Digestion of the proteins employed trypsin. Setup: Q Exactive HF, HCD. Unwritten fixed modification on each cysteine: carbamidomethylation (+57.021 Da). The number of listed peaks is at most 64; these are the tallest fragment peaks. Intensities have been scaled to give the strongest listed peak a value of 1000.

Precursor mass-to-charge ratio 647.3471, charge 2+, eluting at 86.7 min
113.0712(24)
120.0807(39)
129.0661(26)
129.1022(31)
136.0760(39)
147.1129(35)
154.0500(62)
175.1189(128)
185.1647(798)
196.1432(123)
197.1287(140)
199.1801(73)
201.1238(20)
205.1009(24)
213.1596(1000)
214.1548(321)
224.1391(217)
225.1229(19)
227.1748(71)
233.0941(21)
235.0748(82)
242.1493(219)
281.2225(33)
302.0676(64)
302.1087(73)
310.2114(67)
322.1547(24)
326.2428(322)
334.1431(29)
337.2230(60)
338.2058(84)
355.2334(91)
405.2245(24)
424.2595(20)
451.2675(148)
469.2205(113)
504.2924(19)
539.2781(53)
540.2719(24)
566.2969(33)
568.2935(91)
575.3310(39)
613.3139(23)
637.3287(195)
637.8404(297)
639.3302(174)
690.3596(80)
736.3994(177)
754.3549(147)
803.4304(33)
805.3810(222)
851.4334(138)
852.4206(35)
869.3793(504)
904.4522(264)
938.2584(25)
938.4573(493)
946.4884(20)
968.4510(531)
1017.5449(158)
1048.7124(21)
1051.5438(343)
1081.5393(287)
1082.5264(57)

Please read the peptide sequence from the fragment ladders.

Precursor m/z = 647.3471, charge = 2+, neutral mass = 1292.680 Da.

y ladder from the C-terminus, baseline water + proton = 19.018:
y1 175.1189: +156.1011 = R
y2 322.1547: +147.0358 = M(+15.99)
y3 469.2205: +147.0658 = F
y4 568.2935: +99.0730 = V
y5 639.3302: +71.0367 = A
y6 754.3549: +115.0247 = D
y7 869.3793: +115.0244 = D
y8 968.4510: +99.0717 = V
y9 1081.5393: +113.0883 = L/I
From the end of the y ladder to the whole peptide (MH+): 212.15 = perhaps L/I + V (order unknown)

In the b series, reading runs from the N-terminus and begins at a proton (1.007):
b2 213.1596: +212.1523 = perhaps L/I + V (order unknown)
b3 326.2428: +113.0832 = L/I

Together the steps give [212.1523]LVDDAVFM(+15.99)R, with each open stretch written as its mass. Read L as L or I.

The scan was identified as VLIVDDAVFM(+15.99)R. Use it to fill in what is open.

VL accounts for the 212.1523 gap (calc. 212.152).
The peptide's calculated mass is 1292.680 Da.

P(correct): 99%
Peaks accounted for: 175.1189 y1, 322.1547 y2, 469.2205 y3, 568.2935 y4, 639.3302 y5, 754.3549 y6, 869.3793 y7, 968.4510 y8, 1081.5393 y9, 213.1596 b2, 326.2428 b3, 405.2245 y3-CH4SO, 504.2924 y4-CH4SO, 575.3310 y5-CH4SO, 690.3596 y6-CH4SO, 805.3810 y7-CH4SO, 904.4522 y8-CH4SO, 185.1647 a2, 199.1801 internal LI-CO, 227.1748 internal LI, 120.0807 immonium F
Another precursor seems to contribute: QLISDVADLYR [z=2] - 242.1493 b2, 355.2334 b3, 451.2675 y3, 566.2969 y4, 637.3287 y5, 736.3994 y6, 938.4573 y8, 1051.5438 y9